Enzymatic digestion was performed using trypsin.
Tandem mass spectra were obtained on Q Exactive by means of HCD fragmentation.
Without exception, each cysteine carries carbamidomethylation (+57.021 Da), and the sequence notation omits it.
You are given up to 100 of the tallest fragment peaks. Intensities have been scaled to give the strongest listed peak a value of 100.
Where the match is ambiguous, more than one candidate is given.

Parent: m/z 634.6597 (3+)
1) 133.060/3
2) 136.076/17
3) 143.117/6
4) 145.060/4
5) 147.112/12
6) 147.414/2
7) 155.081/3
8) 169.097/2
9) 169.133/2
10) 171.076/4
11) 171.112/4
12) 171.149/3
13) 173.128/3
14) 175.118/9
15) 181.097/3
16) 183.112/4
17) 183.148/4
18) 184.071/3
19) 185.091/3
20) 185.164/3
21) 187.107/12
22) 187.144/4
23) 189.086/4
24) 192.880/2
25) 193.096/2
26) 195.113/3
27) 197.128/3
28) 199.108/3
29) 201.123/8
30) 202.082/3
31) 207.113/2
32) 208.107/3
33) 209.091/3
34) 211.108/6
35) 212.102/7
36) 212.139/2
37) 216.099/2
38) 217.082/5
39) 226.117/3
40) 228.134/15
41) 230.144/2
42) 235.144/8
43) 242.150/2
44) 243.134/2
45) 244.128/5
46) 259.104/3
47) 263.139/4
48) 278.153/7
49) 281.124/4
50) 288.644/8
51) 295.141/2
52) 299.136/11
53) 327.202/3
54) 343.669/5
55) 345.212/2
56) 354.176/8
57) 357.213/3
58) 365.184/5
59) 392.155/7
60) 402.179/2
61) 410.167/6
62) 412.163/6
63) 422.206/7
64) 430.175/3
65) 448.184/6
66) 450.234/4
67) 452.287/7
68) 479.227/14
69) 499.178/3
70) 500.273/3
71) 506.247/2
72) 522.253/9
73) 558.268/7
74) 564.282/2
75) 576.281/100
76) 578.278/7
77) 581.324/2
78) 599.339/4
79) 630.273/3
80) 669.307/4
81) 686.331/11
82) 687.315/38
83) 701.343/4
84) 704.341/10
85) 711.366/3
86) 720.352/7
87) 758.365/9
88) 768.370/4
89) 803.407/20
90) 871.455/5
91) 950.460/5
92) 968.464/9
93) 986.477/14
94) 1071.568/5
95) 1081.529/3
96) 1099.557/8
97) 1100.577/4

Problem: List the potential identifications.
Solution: EVKLEESGGGLVQPGGSMK
Conf.: 99%

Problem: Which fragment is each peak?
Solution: {"576.281": "y6", "687.315": "y7-NH3", "803.407": "y8", "228.134": "internal VQ", "986.477": "b10", "479.227": "y5", "147.112": "y1", "686.331": "y7-H2O", "299.136": "internal PGGS", "704.341": "y7", "968.464": "b10-H2O", "288.644": "y6++", "201.123": "a2", "1099.557": "b11", "278.153": "y2", "212.102": "internal PGG", "558.268": "y6-H2O", "452.287": "b4-H2O", "422.206": "y4", "143.117": "internal GL-CO", "211.108": "b2-H2O", "365.184": "y3", "1071.568": "a11", "217.082": "internal ES", "343.669": "y7-H2O++", "599.339": "b5", "171.112": "internal GL", "145.060": "internal SG", "189.086": "internal ES-CO", "450.234": "y9-NH3++", "327.202": "internal GGLV", "357.213": "b3", "226.117": "internal QP", "430.175": "internal PGGSM", "259.104": "internal SGGG", "500.273": "internal KLEE", "155.081": "internal PG", "184.071": "internal SGG-H2O", "202.082": "internal SGG", "581.324": "b5-H2O", "243.134": "internal LE"}

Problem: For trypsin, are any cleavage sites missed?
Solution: Uncut after K3; total 1.